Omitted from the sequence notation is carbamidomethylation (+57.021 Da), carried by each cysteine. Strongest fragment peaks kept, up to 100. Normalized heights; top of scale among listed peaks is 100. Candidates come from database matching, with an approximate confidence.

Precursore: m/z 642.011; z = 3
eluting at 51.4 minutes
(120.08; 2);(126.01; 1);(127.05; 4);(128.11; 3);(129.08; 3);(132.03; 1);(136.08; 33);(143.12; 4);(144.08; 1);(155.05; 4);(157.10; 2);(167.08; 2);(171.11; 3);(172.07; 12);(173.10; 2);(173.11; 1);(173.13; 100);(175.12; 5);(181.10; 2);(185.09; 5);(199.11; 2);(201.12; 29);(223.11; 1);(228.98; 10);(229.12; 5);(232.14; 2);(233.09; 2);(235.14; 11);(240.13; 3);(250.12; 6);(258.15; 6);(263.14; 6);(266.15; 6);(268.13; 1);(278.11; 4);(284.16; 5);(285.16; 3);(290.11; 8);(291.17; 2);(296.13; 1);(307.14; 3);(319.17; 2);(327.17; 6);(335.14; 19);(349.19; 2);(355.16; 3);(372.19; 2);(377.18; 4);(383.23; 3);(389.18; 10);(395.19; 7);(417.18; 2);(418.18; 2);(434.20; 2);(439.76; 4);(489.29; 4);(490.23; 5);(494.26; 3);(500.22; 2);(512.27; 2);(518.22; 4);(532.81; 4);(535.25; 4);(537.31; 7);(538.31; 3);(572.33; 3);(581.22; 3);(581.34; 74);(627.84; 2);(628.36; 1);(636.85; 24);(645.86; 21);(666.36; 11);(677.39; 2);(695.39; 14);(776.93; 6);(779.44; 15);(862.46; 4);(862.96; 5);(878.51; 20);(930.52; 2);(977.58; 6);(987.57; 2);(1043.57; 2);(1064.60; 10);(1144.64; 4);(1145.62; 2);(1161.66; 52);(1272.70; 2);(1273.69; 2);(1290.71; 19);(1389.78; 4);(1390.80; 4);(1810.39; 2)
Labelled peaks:
175.12 → y1+ +R
232.14 → y2+ +G
537.31 → y4+ +K(+14.02)Y
666.36 → y5+ +E
779.44 → y6+ +I
878.51 → y7+ +V
439.76 → y7++
977.58 → y8+ +V
489.29 → y8++
1064.60 → y9+ +S
532.81 → y9++
1161.66 → y10+ +P
581.34 → y10++
1290.71 → y11+ +E
645.86 → y11++
1389.78 → y12+ +V
695.39 → y12++
776.93 → y13++ +Y
862.46 → y15++ +GN
201.12 → b2+ +SL
258.15 → b3+ +G
372.19 → b4+ +N
535.25 → b5+ +Y
1144.64 → y10-NH3+
572.33 → y10-H2O++
1272.70 → y11-H2O+
1273.69 → y11-NH3+
636.85 → y11-H2O++
240.13 → b3-H2O+
355.16 → b4-NH3+
518.22 → b5-NH3+
173.13 → a2+
143.12 → LG-CO internal
144.08 → GN-CO internal
157.10 → PS-CO internal
167.08 → PS-H2O internal
171.11 → LG internal
172.07 → GN internal
185.09 → PS internal
229.12 → VE internal
235.14 → YV-CO internal
250.12 → NY-CO internal
263.14 → YV internal
266.15 → PSV-H2O internal
278.11 → NY internal
284.16 → PSV internal
285.16 → LGN internal
335.14 → GNY internal
377.18 → NYV internal
383.23 → PSVV internal
434.20 → GNYV internal
136.08 → immonium Y
862.96 → y15++ 13C
Best hit: SLGNYVEPSVVIEK(+14.02)YGR
Confidence: 85%
Lower-ranked matches: none found
Molecular formula: C87H138N22O27; Calculated monoisotopic mass: 1923.0102 Da; Neutral mass: 1923.011 Da; Order not fixed by the main ion series: S1-L2, K14-Y15

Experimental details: Experimental condition: organism: Metallosphaera javensis; material: whole cells; treatment: none (host monoculture). Cleaved with trypsin. Measured on Orbitrap Exploris 480 (HCD).